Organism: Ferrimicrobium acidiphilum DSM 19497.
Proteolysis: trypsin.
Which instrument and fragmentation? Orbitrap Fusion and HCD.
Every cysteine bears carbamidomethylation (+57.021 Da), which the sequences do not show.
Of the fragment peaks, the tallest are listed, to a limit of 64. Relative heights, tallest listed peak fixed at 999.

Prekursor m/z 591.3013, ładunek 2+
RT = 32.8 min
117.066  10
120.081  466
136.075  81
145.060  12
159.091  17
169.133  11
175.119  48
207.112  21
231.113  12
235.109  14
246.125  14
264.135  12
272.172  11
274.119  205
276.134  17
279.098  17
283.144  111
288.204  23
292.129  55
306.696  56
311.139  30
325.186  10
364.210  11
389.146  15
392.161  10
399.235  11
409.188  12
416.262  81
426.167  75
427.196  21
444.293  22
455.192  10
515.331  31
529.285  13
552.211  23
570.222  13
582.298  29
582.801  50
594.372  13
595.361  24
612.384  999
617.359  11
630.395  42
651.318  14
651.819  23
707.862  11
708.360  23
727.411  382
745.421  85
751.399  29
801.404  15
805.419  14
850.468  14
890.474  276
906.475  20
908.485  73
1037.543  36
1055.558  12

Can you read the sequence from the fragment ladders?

With a charge of 2+, the precursor at m/z 591.3013 amounts to 1180.588 Da as a neutral molecule.

Stepping through the y ions from the C-terminus, beginning from water plus a proton (19.018):
y1 175.119: +156.101 = R
y2 288.204: +113.085 = L/I
y? 416.262: +128.058 = possibly Q, or A + G (order not shown)
y? 515.331: +99.069 = V
y? 612.384: +97.053 = P
y? 727.411: +115.027 = D
y? 890.474: +163.063 = Y
y? 1037.543: +147.069 = F
What is left from the last y ion to MH+: 144.05 = possibly G + S (order not shown)

b-ion series, N-terminus onward, starting at 1.007 (a proton):
b2 145.060: +144.053 = possibly G + S (order not shown)
b3 292.129: +147.069 = F
b4 455.192: +163.063 = Y
b5 570.222: +115.030 = D

From these steps alone: <144.053>FYDPV<128.058>LR. L is written for L/I.

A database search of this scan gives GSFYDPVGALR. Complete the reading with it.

144.053: GS, 144.053 by calculation
128.058: GA, 128.059 by calculation
The peptide's calculated mass is 1180.588 Da.

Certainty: confident
Explained peaks:
117.066: a2+
120.081: F immonium
136.075: Y immonium
145.060: b2+
175.119: y1+
207.112: internal SF-CO
235.109: internal SF
264.135: a3+
274.119: b3-H2O+
279.098: internal YD
283.144: internal FY-CO
288.204: y2+
292.129: b3+
306.696: y6++
311.139: internal FY
325.186: internal PVGA
364.210: y7++
399.235: y4-NH3+
416.262: y4+
426.167: internal FYD
427.196: a4+
455.192: b4+
515.331: y5+
552.211: b5-H2O+
570.222: b5+
582.298: parent-H2O++
595.361: y6-NH3+
612.384: y6+
727.411: y7+
890.474: y8+
1037.543: y9+